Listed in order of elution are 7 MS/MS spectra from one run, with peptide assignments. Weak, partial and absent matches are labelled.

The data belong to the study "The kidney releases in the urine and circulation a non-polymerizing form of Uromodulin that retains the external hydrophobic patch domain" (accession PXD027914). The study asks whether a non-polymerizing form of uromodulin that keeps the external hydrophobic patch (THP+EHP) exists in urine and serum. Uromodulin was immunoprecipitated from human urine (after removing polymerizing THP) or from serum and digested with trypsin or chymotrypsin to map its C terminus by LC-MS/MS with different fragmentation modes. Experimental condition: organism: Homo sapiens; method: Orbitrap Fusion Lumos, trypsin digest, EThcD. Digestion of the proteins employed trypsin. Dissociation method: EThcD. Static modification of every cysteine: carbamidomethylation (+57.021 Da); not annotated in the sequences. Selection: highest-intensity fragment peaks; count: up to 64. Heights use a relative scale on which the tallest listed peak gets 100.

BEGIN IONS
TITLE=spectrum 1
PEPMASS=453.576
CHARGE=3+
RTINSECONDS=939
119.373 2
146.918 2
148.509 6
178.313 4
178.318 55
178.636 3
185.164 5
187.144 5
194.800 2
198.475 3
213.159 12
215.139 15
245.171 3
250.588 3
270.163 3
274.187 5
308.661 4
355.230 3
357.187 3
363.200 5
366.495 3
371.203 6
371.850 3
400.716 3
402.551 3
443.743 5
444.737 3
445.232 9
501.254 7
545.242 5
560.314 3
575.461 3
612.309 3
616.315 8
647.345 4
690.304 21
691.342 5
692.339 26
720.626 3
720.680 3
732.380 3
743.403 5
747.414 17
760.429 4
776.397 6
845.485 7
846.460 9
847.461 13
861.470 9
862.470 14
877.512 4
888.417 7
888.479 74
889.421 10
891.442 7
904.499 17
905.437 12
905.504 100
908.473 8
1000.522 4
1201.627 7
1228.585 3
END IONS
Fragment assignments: y5 616.315, c11 1201.627, b7-H2O++ 363.200, b7 743.403, c6 647.345, c7 760.429, z9 1000.522, y5++ 308.661, c5 560.314, b6-H2O 612.309, b8++ 400.716, c2 245.171
Candidate: RADSLSIGQQQR - likely, 65%

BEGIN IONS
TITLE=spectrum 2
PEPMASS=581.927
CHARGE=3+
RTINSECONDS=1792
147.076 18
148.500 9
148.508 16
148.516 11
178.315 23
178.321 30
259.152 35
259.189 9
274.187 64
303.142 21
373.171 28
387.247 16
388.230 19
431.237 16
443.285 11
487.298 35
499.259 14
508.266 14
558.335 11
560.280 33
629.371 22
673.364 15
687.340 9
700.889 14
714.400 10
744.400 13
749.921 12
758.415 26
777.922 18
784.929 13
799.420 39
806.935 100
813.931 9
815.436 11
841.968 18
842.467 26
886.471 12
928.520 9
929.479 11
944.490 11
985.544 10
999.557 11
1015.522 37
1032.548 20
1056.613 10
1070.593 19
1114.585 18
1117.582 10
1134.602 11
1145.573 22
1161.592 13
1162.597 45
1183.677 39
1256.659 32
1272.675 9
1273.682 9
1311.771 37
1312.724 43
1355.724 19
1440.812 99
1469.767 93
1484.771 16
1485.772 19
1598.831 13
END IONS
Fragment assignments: none
Candidate: no confident match

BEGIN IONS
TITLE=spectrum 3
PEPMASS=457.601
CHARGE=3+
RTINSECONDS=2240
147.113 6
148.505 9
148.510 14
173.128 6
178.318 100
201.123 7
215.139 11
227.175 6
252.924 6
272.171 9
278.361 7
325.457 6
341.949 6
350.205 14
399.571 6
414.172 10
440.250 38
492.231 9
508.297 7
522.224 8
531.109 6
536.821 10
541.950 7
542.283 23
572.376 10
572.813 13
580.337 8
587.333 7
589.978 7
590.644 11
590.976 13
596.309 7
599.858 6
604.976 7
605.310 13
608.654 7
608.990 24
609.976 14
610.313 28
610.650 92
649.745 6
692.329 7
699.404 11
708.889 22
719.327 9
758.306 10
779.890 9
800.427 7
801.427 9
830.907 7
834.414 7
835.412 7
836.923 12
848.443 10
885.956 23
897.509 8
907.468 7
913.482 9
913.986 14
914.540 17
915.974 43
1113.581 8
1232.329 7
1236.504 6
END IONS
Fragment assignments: none
Candidate: none found

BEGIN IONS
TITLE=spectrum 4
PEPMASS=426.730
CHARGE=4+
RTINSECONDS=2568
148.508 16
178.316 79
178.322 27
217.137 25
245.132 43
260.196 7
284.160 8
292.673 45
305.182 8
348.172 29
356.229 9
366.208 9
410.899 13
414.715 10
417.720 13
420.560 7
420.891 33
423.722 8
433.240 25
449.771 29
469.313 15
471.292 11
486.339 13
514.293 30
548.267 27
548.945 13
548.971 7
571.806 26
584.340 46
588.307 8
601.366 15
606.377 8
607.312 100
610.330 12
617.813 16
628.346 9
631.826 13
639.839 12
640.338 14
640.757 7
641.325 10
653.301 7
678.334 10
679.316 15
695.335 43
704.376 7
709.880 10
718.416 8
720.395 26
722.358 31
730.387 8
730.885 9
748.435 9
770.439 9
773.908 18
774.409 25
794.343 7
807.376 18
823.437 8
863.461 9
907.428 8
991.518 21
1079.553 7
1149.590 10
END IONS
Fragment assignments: c9++ 514.293, c8++ 449.771, c10++ 571.806, c13++ 13C 774.409, c13++ 773.908, z6 807.376, z10++ 617.813, c4 471.292, c12++ 709.880, z5 678.334, c11++ 628.346, z12++ 13C 730.885, c7 770.439, z12++ 730.387
Candidate: LDKPEGIKEDLYQR - likely, 75%; LDKPEGLKEDLYQR - long shot, 25%
I/L variants: identical fragment masses.

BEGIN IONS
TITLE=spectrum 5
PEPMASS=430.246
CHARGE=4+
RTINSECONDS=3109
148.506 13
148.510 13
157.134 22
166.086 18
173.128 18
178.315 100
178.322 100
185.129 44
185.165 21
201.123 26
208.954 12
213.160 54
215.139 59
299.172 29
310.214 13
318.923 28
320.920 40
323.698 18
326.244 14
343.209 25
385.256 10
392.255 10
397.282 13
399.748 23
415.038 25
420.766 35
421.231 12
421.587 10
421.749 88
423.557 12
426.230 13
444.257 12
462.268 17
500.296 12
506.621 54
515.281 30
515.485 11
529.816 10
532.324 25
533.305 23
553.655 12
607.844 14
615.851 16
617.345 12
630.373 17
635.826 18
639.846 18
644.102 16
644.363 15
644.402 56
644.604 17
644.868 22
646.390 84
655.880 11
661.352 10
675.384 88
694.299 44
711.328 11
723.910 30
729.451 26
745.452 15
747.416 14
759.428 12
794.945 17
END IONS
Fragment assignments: none
Candidate: not identified

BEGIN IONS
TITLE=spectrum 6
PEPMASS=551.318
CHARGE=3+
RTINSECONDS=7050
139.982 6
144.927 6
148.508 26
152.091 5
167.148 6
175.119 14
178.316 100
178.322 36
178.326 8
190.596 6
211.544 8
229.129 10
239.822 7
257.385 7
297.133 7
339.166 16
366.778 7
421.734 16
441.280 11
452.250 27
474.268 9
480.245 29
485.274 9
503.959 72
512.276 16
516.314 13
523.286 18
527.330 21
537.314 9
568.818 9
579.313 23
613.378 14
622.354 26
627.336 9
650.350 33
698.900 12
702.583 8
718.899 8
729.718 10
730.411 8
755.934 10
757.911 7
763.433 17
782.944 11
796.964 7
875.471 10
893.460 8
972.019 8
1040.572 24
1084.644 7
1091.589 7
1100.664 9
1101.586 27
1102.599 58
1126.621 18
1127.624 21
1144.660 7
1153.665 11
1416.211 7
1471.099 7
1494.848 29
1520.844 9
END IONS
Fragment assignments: y14+++ 503.959, c15 1494.848, c11 1040.572, z10+H 1127.624, c6 527.330, z10 1126.621, b11++ 512.276, z5 613.378, y1 175.119, y4 516.314, z13++ 698.900, c12 1153.665, z15++ 782.944, c10++ 485.274, b12++ 568.818, b15-H2O++ 730.411
Candidate: AAPAAKDVLDAIEVLR - likely, 80%

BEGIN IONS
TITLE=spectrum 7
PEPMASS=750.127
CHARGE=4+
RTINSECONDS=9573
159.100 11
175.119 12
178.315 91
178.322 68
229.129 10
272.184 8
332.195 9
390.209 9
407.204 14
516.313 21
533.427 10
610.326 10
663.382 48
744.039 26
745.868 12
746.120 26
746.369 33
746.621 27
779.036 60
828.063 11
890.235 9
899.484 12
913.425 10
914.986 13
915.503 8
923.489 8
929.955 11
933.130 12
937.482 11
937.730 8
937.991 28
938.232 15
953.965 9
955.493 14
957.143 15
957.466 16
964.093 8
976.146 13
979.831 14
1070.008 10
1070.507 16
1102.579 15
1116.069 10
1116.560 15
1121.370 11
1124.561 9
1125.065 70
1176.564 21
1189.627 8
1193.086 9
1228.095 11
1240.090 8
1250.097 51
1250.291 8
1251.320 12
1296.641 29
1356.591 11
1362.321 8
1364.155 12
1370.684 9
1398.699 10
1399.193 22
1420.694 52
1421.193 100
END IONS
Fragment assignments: c25++ 13C 1421.193, b21+++ 779.036, c25++ 1420.694, c22++ 1250.097, y5 663.382, p-NH3++++ 13C2 746.369, z21++ 1296.641, p-NH3++++ 13C3 746.621, p-NH3++++ 13C 746.120, z23++ 13C 1399.193, y4 516.313, c21++ 1176.564, c19++ 13C 1070.507, c5 407.204, p-NH3++++ 745.868, c24++ 1364.155, y1 175.119, b22+++ 828.063, z1 159.100, z23++ 1398.699, c16++ 913.425, c19++ 1070.008, y5++ 332.195, z2 272.184
Candidate: GGAGFLQLHELVECCHIAENVFDILR - very likely, 85%
PTMs: only the fixed ones; Calculated mass: 2996.4637 Da; Matched intensity: 49%